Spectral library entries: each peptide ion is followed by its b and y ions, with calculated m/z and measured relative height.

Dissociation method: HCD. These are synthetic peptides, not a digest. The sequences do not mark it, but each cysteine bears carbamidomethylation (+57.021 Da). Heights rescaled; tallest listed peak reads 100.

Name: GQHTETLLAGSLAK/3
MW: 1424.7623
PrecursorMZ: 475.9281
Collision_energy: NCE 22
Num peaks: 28
147.113 2 y1
186.087 1 b2
218.150 3 y2
238.147 1 y5^2
273.666 9 y6^2
277.122 1 b5^2
323.146 1 b3
327.646 3 b6^2
330.208 24 y7^2
331.234 1 y3
384.188 20 b7^2
386.750 3 y8^2
418.266 3 y4
424.194 1 b4
437.274 1 y9^2
440.730 19 b8^2
475.287 82 y5
504.759 1 b10^2
546.325 100 y6
553.237 5 b5
620.848 1 y12^2
640.336 1 b13^2
654.284 17 b6
659.409 47 y7
767.368 46 b7
772.493 3 y8
873.540 1 y9
880.452 8 b8

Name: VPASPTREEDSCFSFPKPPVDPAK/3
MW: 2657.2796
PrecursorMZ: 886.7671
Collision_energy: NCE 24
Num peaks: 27
147.113 13 y1
197.128 5 b2
218.150 4 y2
315.203 82 y3
430.230 4 y4
452.250 5 b5
474.779 10 y9^2
591.830 3 y11^2
665.291 4 b12^2
723.404 22 y7
738.825 5 b13^2
782.341 7 b14^2
788.895 14 y14^2
846.409 3 y15^2
855.875 5 b15^2
948.551 33 y9
967.484 3 b9
968.449 7 b17^2
1082.511 9 b10
1095.620 4 y10
1115.036 7 b20^2
1152.552 4 y20^2
1172.549 100 b21^2
1182.652 3 y11
1256.594 10 b23^2
1329.720 3 y12
1710.743 13 b15

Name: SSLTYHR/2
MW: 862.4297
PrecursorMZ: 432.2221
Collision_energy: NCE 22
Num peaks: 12
175.071 28 b2
175.119 12 y1
288.155 8 b3
288.648 8 y4^2
312.178 15 y2
345.190 62 y5^2
388.706 33 y6^2
389.203 16 b4
475.241 40 y3
576.289 100 y4
689.373 53 y5
776.405 2 y6